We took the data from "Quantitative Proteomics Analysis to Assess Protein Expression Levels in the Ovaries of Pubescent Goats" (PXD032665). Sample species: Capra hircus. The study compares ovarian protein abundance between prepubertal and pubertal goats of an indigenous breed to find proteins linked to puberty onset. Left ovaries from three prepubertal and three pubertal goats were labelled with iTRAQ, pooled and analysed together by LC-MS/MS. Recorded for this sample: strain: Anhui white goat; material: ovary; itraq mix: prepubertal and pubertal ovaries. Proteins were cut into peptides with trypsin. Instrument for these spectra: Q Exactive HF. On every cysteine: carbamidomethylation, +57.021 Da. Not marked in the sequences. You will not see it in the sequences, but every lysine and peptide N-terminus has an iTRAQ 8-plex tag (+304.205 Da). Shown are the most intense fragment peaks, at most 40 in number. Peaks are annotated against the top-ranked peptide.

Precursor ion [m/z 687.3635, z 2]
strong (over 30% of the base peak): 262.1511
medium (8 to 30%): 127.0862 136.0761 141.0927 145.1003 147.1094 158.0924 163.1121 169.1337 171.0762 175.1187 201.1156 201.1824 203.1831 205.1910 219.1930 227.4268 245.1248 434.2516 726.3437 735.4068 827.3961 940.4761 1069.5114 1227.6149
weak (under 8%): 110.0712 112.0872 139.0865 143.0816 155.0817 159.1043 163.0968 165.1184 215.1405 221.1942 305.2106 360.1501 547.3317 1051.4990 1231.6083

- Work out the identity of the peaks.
  175.1187 -> y1 +R | 262.1511 -> y2 +S | 726.3437 -> y6 | 827.3961 -> y7 +T | 940.4761 -> y8 +L | 434.2516 -> b1 +E | 547.3317 -> b2 +L | 735.4068 -> b4 +TS | 158.0924 -> y1-NH3 | 245.1248 -> y2-NH3 | 360.1501 -> y3-NH3 | 215.1405 -> int LT | 112.0872 -> Imm-R-NH3 | 136.0761 -> Imm-Y | 305.2106 -> tag ion

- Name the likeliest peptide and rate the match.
  ELTSVYDSR (99%)

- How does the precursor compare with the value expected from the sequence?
  Calculation gives m/z 687.3643, hence an error of -1.2 ppm.

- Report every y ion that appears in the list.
  y1, y2, y6, y7 and y8.

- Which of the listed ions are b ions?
  b1, b2 and b4.